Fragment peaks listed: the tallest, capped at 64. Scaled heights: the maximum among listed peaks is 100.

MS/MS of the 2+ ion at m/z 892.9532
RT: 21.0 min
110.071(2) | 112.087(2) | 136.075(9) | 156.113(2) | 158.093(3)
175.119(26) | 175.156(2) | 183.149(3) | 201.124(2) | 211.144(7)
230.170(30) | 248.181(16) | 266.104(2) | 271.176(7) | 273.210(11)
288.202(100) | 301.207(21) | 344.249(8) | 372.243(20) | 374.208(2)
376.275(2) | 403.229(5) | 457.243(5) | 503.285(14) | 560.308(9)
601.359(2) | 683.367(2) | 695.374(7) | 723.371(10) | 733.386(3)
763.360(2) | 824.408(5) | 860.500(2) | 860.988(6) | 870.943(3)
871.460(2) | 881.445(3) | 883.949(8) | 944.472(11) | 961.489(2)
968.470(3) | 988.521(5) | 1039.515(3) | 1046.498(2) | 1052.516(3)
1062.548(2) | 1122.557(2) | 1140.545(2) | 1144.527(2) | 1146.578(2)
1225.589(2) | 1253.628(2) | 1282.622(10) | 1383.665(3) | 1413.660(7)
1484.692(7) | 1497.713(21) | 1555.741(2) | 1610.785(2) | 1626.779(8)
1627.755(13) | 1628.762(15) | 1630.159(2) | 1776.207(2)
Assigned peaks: 288.20 = y2, 230.17 = intact tag, 175.12 = y1, 1497.71 = b13, 301.21 = b1, 372.24 = b2, 503.29 = b3, 273.21 = a1, 944.47 = y9-NH3, 723.37 = b5, 1282.62 = y12, 560.31 = b4, 136.08 = Imm-Y, 344.25 = a2, 883.95 = parent-H2O 2+, 1484.69 = y14, 1413.66 = y13, 271.18 = y2-NH3, 695.37 = a5, 403.23 = y3, 824.41 = b6, 158.09 = y1-NH3, 968.47 = b8, 881.45 = b7, 1039.52 = b9, 961.49 = y9, 1122.56 = b10-H2O, 1610.79 = b14, 1140.55 = b10, 1062.55 = y10, 1253.63 = b11, 1225.59 = y11, 112.09 = Imm-R-NH3
Candidates, best first: {"(+229.16)-AAMGYTGSATIEDLR": "high, 99%"}
Formula: C73[13C]4H126N19[15N]O26S | Calculated monoisotopic mass: 1783.8977 Da | Mass error: -3.3 ppm | Source protein: Inosine-5'-monophosphate dehydrogenase (guaB, A0A222EUA6) | Location: 440-454 | Taxon: Qipengyuania flava | Order not shown by the fragments: none

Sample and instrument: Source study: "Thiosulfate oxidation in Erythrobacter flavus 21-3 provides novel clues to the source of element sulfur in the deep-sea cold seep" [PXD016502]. The sample under study is from Qipengyuania flava. Cells lysed in 8 M urea with sonication, reduced, alkylated and digested with trypsin; TMT labelled; high-pH reversed-phase fractionation into 18 fractions; nanoLC-MS/MS on a Q Exactive Plus with an EASY-nLC 1000. Sample conditions: strain: 21-3; genome: CP032228; material: cells; genotype: wild type; medium: 2216E marine broth in artificial seawater. Proteolytic enzyme: trypsin. Mass spectrometer Q Exactive Plus, fragmentation HCD.